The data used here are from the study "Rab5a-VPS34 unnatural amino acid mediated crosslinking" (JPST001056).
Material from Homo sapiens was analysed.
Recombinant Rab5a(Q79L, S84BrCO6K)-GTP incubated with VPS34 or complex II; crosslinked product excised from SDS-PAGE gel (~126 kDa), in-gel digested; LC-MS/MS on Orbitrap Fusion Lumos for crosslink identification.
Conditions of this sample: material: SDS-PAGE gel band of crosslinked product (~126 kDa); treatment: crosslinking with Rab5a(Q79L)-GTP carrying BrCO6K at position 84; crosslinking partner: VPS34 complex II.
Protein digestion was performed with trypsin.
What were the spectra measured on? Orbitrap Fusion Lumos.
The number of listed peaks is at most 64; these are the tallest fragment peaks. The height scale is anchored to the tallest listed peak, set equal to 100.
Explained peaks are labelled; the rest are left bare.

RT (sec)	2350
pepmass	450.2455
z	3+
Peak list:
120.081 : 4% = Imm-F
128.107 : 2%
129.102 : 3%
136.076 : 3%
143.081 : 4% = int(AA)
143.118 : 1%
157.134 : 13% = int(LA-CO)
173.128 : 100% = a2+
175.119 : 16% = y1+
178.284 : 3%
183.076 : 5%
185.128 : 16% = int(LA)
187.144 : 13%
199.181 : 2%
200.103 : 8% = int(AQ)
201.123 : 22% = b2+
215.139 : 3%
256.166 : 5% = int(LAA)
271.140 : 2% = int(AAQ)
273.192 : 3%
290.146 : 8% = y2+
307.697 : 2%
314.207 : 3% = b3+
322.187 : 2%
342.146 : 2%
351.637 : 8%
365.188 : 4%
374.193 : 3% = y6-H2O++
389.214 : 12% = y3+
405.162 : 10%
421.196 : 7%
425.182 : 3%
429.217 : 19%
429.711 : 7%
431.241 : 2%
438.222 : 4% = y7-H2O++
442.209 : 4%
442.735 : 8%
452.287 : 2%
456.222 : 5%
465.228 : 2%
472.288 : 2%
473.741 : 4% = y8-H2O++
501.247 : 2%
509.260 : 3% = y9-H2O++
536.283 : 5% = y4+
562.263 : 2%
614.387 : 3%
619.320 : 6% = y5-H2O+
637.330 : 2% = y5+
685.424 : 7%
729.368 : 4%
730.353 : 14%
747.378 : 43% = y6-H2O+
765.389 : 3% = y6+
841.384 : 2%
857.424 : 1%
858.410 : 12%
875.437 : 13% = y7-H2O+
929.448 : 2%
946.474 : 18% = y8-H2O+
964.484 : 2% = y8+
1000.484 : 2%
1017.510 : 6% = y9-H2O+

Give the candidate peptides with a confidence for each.
#1 SLLAAQQTFVDR [almost certain]

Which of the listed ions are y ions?
y1, y2, y3, y4, y5, y6 and y8.

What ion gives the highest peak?
For m/z 173.128, the assignment is a2+: the first 2 residues (SL), charge 1+, minus CO.

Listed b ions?
b2 and b3.